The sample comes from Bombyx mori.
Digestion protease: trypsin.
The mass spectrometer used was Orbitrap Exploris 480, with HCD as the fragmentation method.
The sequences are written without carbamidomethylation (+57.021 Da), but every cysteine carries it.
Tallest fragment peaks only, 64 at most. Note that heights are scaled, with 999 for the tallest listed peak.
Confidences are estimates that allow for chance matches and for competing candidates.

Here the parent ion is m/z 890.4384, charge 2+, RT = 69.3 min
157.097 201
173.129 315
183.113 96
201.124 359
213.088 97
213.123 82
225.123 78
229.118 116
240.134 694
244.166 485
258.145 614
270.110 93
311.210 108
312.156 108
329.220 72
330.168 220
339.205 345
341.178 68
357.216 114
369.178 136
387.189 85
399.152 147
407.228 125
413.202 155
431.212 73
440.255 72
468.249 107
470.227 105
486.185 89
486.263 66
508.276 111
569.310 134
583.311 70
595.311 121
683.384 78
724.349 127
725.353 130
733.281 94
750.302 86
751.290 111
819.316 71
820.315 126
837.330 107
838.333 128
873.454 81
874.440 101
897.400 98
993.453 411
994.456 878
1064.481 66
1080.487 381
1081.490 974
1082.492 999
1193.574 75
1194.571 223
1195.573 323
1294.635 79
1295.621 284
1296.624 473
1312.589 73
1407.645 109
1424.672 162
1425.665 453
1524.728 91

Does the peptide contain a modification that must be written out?
No, nothing to report.

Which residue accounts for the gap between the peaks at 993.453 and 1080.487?
That is a gap of 87.034, so it matches serine (S) (residue mass 87.032).

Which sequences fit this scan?
GVTVETISPGDESTYPK (secure)

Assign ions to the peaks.
ion	m/z
b3-H2O	240.134
b3	258.145
y2	244.166
y9	993.453
y10	1080.487
b4-H2O	339.205
TVE internal	330.168
b2	157.097
PGDE internal	399.152
y6	724.349
y3	407.228
y5	595.311
b4	357.216
y4	508.276
TVE-H2O internal	312.156
b5-H2O	468.249
PGD internal	270.110
PGDES internal	486.185
y12	1294.635
y11	1193.574
TVET internal	431.212
a4	329.220
b5	486.263

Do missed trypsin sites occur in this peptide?
No.

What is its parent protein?
peptidylprolyl isomerase (732917, Q1HQ55), residues 2 to 18.